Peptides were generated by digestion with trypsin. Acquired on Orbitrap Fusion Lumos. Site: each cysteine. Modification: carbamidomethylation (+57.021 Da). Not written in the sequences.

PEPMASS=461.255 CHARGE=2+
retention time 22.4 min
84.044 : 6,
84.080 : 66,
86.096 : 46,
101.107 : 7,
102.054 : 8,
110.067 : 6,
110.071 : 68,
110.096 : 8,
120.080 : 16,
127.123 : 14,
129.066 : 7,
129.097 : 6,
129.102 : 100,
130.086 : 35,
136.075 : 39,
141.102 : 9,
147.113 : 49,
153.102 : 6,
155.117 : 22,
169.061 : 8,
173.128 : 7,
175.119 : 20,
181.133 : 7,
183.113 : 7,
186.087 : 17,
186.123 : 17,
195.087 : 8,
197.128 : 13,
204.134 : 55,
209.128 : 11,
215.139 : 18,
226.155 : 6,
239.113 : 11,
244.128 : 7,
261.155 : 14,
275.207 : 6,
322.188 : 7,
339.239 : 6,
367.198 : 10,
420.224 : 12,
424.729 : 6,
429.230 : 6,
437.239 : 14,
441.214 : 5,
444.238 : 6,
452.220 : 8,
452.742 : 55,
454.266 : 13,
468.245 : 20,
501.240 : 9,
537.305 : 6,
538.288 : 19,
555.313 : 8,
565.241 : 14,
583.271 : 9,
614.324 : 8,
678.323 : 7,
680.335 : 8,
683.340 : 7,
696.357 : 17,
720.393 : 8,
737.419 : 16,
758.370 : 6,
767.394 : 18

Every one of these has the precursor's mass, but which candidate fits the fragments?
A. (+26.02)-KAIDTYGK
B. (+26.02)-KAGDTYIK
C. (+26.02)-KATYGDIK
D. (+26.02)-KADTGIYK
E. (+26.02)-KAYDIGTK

Answer: A, (+26.02)-KAIDTYGK. For the b and y ions, the match counts are 12 for A, 5 for B, 5 for C, 5 for D and 5 for E.

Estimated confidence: very likely
Peak annotations:
84.080  Imm-K-NH3
86.096  Imm-L/I
101.107  Imm-K
127.123  a1
129.102  y1-H2O
130.086  y1-NH3
136.075  Imm-Y
147.113  y1
155.117  b1
186.123  y2-H2O
204.134  y2
209.128  b2-NH3
226.155  b2
339.239  b3
367.198  y3
437.239  b4-NH3
452.742  precursor-NH3²⁺
454.266  b4
468.245  y4
537.305  b5-H2O
538.288  b5-NH3
555.313  b5
583.271  y5
696.357  y6
758.370  b7-NH3
767.394  y7